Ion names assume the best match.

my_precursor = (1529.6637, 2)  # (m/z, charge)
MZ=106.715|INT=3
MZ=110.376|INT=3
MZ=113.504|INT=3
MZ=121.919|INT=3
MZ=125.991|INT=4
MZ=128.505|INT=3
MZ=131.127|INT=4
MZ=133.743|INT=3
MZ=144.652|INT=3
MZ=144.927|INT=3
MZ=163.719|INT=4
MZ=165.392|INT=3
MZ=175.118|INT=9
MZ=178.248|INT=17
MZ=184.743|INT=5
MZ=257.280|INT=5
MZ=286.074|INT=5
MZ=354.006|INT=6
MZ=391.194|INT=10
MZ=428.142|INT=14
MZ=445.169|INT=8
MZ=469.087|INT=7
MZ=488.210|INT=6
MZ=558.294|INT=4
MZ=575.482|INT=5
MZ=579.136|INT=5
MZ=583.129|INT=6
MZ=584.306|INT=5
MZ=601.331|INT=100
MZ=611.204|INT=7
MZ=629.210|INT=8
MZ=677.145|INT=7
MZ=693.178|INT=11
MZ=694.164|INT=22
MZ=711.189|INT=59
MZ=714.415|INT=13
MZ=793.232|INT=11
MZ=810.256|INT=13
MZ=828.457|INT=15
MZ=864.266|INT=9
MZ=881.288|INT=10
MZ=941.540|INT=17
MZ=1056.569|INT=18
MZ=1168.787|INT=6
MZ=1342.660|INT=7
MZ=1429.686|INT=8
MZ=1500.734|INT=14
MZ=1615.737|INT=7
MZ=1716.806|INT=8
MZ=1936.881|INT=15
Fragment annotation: 175.118: y1 | 391.194: y3 | 428.142: b4-NH3 | 445.169: b4 | 469.087: int. SDC[Trioxidation]D | 579.136: b5-NH3 | 584.306: y5-NH3 | 601.331: y5 | 693.178: b6-H2O | 694.164: b6-NH3 | 711.189: b6 | 714.415: y6 | 793.232: b7-NH3 | 810.256: b7 | 828.457: y7 | 864.266: b8-NH3 | 881.288: b8 | 941.540: y8 | 1056.569: y9 | 1342.660: y12 | 1429.686: y13 | 1500.734: y14 | 1716.806: y16 | 1936.881: y18
Top hit: QNSDC[Trioxidation]DVAIQGYTDASGNDDINIPLSER (0.90)
Modifications: trioxidation on C5
Explained intensity: 76%
Bonds covered: 16 of 27
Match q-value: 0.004
Measured neutral mass: 3057.313 Da
Residues the ladder does not order: Q1-D4, C5-D6, I9-Q10, G11-Y12, T13-D14, G17-D19, P24-L25, S26-E27

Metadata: This one is from Prevotella intermedia ATCC 25611 = DSM 20706. Conditions of this sample: strain: ATCC 25611. The peptides come from proteins digested with trypsin. Acquired on Orbitrap Fusion Lumos.